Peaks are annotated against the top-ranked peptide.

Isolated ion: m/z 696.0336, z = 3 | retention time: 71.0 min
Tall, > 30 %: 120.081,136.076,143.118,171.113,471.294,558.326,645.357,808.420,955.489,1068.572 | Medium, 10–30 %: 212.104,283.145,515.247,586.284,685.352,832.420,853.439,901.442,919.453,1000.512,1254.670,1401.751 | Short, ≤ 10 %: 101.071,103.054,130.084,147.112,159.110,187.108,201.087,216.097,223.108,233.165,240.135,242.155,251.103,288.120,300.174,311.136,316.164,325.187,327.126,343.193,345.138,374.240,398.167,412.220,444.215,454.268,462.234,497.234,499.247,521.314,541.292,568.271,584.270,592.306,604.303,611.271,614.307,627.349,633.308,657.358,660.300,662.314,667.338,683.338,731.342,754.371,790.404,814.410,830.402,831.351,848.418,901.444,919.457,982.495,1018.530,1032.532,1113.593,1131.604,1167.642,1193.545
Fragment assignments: 147.112 -> y1 +K; 374.240 -> y3 +NL; 471.294 -> y4 +P; 558.326 -> y5 +S; 645.357 -> y6 +S; 808.420 -> y7 +Y; 955.489 -> y8 +F; 1068.572 -> y9 +L; 1167.642 -> y10 +V; 1254.670 -> y11 +S; 1401.751 -> y12 +F; 171.113 -> b2 +AV; 586.284 -> b6; 685.352 -> b7 +V; 832.420 -> b8 +F; 919.453 -> b9 +S; 1018.530 -> b10 +V; 1131.604 -> b11 +L; 130.084 -> y1-NH3; 454.268 -> y4-NH3; 627.349 -> y6-H2O; 790.404 -> y7-H2O; 568.271 -> b6-H2O; 667.338 -> b7-H2O; 814.410 -> b8-H2O; 901.442 -> b9-H2O; 1000.512 -> b10-H2O; 1113.593 -> b11-H2O; 143.118 -> a2; 657.358 -> a7; 187.108 -> internal SV; 201.087 -> internal AE; 212.104 -> internal PN; 216.097 -> internal SQ; 223.108 -> internal YS-CO; 251.103 -> internal YS; 288.120 -> internal AES; 325.187 -> internal PNL; 345.138 -> internal ESQ; 412.220 -> internal SPNL; 462.234 -> internal SQVF; 101.071 -> imm. Q; 120.081 -> imm. F; 136.076 -> imm. Y
Call: AVAESQVFSVLFYSSPNLK
Confidence: 99%
Also possible: n/a
Mods: none | Molecular formula: C97H148N22O29 | Theoretical neutral mass: 2085.0783 Da | Intensity explained: 82% | Neutral mass: 2085.079 Da | Cleavage: one end was not made by the enzyme | Order taken from the database: A1-V2, A3-Q6, N17-L18

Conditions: Digestion: trypsin.